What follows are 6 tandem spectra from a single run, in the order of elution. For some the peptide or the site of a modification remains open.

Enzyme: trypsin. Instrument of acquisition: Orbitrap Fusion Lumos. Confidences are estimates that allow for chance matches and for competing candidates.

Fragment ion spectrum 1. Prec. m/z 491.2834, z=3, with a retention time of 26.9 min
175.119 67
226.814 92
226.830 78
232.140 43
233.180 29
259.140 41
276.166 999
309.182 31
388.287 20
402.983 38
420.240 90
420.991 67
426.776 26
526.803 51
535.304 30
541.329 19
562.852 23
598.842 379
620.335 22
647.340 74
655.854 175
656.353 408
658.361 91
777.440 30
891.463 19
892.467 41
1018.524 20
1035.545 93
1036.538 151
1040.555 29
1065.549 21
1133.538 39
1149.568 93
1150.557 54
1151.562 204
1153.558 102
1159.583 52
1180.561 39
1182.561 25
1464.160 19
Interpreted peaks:
- 175.119: y1
- 276.166: y2
- 526.803: y7 2+
- 420.240: b1
- 426.776: b2 2+
- 541.329: b5 2+
- 598.842: b6 2+
- 259.140: y2-NH3
Best hit: (tmtpro)-DK(tmtpro)AGTDTR (favoured, 80%)

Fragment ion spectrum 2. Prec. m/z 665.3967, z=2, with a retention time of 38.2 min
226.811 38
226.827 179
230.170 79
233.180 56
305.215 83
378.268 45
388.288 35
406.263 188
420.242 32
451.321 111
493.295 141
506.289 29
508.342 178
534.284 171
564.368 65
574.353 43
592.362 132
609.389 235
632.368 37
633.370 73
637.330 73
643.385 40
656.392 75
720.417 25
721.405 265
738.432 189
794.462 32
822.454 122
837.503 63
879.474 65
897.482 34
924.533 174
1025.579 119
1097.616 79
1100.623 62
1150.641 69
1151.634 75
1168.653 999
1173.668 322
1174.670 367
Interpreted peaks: -
Best hit: not identified

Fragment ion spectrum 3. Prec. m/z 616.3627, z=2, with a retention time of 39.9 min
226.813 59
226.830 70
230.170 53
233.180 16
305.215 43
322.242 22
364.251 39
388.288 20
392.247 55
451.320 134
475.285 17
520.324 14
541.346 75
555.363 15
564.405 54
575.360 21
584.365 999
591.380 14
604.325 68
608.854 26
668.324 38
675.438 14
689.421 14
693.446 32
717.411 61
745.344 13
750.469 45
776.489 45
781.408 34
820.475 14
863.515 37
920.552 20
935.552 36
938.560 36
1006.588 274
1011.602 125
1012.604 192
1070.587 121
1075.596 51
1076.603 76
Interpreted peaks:
- 451.320: y1
- 564.405: y2
- 693.446: y3
- 668.324: b6
- 781.408: b7
- 675.438: y3-H2O
- 305.215: tag ion
Best hit: (ac)-SNVPVELK(tmtpro) (outside chance, 35%)

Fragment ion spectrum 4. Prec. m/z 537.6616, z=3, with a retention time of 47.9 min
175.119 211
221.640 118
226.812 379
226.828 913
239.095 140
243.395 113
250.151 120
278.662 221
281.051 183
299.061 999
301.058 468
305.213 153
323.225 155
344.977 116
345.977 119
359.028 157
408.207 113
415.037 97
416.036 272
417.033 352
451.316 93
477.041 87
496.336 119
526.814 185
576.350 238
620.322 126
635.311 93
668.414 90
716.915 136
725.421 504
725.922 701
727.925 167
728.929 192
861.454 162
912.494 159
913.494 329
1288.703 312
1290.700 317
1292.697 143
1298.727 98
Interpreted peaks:
- 175.119: y1
- 496.336: y6 2+
- 620.322: b3
- 526.814: b4 2+
- 576.350: b5 2+
- 668.414: b7 2+
- 221.640: y4-H2O 2+
- 305.213: tag ion
Best hit: (tmtpro)-EADK(tmtpro)VLATR (favoured, 70%)

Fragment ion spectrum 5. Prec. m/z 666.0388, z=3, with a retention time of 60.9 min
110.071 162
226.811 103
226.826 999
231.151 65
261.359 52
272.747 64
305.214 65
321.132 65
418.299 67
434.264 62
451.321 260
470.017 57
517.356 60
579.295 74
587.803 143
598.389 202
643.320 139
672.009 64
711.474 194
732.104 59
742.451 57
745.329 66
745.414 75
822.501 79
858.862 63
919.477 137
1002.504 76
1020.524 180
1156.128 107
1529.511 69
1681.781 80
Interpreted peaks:
- 451.321: y1
- 598.389: y2
- 711.474: y3
- 434.264: b1
- 919.477: b5
- 1020.524: b6
- 579.295: b7 2+
- 643.320: b8 2+
- 822.501: y4-NH3
- 1002.504: b6-H2O
- 110.071: Imm-H
- 305.214: tag ion
Best hit: (tmtpro)-EELNETHQLFK(tmtpro) (probable, 95%)

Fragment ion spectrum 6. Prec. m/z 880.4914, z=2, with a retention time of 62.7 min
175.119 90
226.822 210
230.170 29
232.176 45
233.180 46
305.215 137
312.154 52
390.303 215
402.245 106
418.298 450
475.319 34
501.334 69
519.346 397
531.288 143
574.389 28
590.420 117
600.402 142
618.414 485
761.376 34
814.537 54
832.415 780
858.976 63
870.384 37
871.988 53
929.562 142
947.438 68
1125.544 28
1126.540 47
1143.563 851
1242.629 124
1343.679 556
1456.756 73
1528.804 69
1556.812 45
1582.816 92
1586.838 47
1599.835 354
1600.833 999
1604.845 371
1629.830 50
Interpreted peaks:
- 175.119: y1
- 402.245: y3
- 531.288: y4
- 761.376: y6
- 832.415: y7
- 418.298: b1
- 519.346: b2
- 618.414: b3
- 814.537: b5
- 1125.544: y10-NH3
- 501.334: b2-H2O
- 600.402: b3-H2O
- 390.303: a1
- 590.420: a3
- 871.988: precursor-NH3 2+
- 305.215: tag ion
Best hit: (tmtpro)-ITVPVNATEEQVR (probable, 90%)